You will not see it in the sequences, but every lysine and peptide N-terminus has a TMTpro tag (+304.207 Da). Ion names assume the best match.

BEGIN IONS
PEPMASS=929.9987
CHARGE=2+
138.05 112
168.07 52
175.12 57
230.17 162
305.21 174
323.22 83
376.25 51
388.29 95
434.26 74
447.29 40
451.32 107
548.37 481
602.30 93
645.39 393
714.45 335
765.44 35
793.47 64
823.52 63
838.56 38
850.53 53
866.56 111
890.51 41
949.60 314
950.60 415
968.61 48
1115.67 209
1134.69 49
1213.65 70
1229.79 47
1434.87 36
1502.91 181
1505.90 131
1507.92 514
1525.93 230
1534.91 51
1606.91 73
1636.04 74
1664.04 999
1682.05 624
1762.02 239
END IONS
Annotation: y1 451.32; y2 548.37; b1 434.26; b2 866.56; y4-H3PO4 714.45; b3-H3PO4 949.60; b5-H3PO4 1213.65; a2 838.56; whole tag 305.21
Leading candidate: EKT[+79.9663]PS[+79.9663]PK, 99%
Modifications: phosphorylation on T3 and phosphorylation on S5 | Formula: C58[13C]21H136N12[15N]6O27P2 | Calculated mass: 1857.9824 Da | Error: +0.2 ppm | Intensity explained: 24% | Cleavages seen: 4 of 6 | Organism: Homo sapiens | Precursor neutral mass: 1857.983 Da | Residues whose order the peaks leave open: T3-S5

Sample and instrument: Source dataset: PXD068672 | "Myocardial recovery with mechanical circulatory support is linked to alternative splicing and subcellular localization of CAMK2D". Species sampled: Homo sapiens. Proteins were cut into peptides with trypsin. The mass spectrometer was Q Exactive HF-X. These are deconvoluted peaks, so an ion of higher charge, the precursor included, can appear at its 1+ m/z.